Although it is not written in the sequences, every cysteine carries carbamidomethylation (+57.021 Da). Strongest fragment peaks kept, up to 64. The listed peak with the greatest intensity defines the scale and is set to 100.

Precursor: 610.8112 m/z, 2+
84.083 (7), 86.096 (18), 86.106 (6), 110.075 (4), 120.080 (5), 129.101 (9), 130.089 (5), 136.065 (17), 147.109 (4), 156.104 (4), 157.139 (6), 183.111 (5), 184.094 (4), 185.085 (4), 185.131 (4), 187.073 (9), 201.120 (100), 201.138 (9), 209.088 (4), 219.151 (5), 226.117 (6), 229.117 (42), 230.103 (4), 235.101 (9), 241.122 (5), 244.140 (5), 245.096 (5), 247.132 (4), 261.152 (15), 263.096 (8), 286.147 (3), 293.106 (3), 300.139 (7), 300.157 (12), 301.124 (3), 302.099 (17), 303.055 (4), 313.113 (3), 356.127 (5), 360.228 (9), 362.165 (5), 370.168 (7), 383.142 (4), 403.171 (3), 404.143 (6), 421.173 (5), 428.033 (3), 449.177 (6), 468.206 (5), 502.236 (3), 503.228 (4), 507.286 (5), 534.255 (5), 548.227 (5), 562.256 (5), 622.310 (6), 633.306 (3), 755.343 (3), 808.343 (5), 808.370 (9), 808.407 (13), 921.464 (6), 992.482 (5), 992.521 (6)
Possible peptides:
#1 DIALGEDFVNK [99%]
Mods: none; Monoisotopic mass: 1219.6085 Da; Intensity explained: 49%; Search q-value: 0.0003; Protein: Malate dehydrogenase (mdh, A6TEQ3); Protein's organism: Klebsiella pneumoniae; Neutral mass: 1219.608 Da; Stretches of unproven order: D1-I2, G5-E6, N10-K11
Identified fragments:
imm. L/I: 86.096
imm. F: 120.080
y1-H2O: 129.101
a2: 201.120
b2: 229.117
y2: 261.152
b3: 300.157
int(GED): 302.099
y3: 360.228
y4: 507.286
y5: 622.310
y7: 808.370
y8: 921.464
y9: 992.521

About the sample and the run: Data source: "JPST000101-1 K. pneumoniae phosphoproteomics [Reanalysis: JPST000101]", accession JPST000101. Sample species: Klebsiella pneumoniae. Sample conditions: extract: phosphopeptide enrichment. Proteolysis was carried out with trypsin. Mass spectrometer used: TripleTOF 5600.